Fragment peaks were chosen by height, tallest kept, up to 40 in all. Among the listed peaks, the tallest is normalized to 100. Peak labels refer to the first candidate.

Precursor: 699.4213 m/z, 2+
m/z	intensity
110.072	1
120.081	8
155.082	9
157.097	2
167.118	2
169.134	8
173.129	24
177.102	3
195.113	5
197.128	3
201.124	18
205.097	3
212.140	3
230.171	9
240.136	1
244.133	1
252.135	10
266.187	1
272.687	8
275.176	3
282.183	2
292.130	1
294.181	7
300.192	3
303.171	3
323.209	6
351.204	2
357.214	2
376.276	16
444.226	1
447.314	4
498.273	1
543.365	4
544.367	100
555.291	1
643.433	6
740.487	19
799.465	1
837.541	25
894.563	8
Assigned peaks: 376.276 y1, 447.314 y2, 544.367 y3, 643.433 y4, 740.487 y5, 837.541 y6, 894.563 y7, 201.124 b2, 300.192 b3, 357.214 b4, 282.183 b3-H2O, 173.129 a2, 155.082 int(GP), 157.097 int(VG), 167.118 int(PP-CO), 169.134 int(PV-CO), 177.102 int(GF-CO), 195.113 int(PP), 197.128 int(PV), 205.097 int(GF), 252.135 int(GPP), 294.181 int(PPV), 351.204 int(GPPV), 120.081 imm F, 230.171 intact tag
Proposed sequence: SLVGFGPPVPAK[TMT6plex] (0.99)
Modifications: a TMT 6/10/11-plex tag on K12; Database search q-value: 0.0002; Protein match: SRC kinase signaling inhibitor 1 (Srcin1, Q9QWI6); Organism: Mus musculus; Precursor neutral mass: 1396.828 Da

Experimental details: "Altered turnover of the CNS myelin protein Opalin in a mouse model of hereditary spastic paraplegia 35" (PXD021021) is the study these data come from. Organism: Mus musculus. The sample: material: brain myelin; mixed conditions: wild type and FA2H knockout at 6, 13 and 17 months. Digestion: trypsin. Which instrument? LTQ Orbitrap Velos. Charge deconvolution was applied to those fragments whose charge was readable.